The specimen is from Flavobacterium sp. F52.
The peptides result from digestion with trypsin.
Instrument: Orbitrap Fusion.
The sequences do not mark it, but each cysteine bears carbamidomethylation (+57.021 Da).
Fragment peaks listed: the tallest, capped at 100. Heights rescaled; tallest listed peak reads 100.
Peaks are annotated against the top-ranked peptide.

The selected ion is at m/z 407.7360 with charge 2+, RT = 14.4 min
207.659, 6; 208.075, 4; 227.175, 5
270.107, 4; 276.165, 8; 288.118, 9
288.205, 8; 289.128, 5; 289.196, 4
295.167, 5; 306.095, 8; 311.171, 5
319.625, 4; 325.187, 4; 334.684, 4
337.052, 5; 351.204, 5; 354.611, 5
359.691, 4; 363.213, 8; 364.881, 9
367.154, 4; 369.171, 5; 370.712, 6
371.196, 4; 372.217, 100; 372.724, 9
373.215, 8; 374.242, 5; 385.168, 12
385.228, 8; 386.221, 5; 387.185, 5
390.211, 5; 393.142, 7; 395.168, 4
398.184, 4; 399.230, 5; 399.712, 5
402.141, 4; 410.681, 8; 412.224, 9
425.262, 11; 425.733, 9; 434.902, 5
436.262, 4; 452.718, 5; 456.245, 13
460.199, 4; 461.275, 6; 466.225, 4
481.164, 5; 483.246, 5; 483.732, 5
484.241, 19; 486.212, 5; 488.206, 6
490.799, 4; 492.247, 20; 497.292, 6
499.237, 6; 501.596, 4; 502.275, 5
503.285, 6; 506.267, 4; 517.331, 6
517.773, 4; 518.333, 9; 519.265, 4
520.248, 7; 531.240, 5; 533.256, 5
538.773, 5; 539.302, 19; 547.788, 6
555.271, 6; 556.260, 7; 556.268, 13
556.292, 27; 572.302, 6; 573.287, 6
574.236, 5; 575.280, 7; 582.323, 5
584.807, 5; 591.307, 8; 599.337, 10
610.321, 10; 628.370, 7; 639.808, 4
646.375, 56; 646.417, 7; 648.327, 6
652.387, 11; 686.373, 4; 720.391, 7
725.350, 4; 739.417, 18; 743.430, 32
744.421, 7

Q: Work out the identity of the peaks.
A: y5 517.331, y6 +E 646.375, y7 +P 743.430, y7^2 372.217, b4 385.168, b6 +AV 555.271, y6-H2O 628.370, y7-H2O^2 363.213, b4-H2O 367.154, int(ESA-H2O) 270.107, int(ESA) 288.118, int(ESAV) 387.185, int(PESAV) 484.241

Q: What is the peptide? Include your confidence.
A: APESAVIK
Est. probability: 98%

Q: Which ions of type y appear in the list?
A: y5, y6 and y7.

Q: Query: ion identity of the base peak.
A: The ion observed at m/z 372.217 is y7^2. It represents the last 7 residues (PESAVIK), charge 2+.